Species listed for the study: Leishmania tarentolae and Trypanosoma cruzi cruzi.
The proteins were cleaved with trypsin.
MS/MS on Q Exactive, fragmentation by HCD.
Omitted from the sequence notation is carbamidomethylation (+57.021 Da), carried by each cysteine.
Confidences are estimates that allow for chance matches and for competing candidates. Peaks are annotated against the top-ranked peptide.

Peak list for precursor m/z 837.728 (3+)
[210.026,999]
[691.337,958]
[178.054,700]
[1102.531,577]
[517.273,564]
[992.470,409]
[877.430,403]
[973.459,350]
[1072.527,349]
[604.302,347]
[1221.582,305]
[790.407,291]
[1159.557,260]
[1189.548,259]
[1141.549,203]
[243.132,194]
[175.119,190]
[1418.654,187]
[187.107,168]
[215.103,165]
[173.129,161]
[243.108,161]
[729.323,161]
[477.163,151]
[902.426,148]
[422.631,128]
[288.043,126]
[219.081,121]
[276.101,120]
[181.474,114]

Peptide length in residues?
Its length is 25 residues.

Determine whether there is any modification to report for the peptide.
The answer is no.

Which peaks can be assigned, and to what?
175.119 (y_1 +R), 517.273 (y_5), 604.302 (y_6 +S), 691.337 (y_7 +S), 790.407 (y_8 +V), 877.430 (y_9 +S), 992.470 (y_10 +D), 1221.582 (y_13 +GAT), 215.103 (b_2 +DV), 902.426 (b_8), 973.459 (b_9 +A), 1072.527 (b_10 +V), 1159.557 (b_11 +S), 1418.654 (b_14 +MGA), 1141.549 (b_11-H2O), 187.107 (a_2), 219.081 (internal SM), 276.101 (internal SMG)

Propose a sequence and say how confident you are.
DVLSRSDEAVSMGATDSVSSPSASR (confidence 0.99)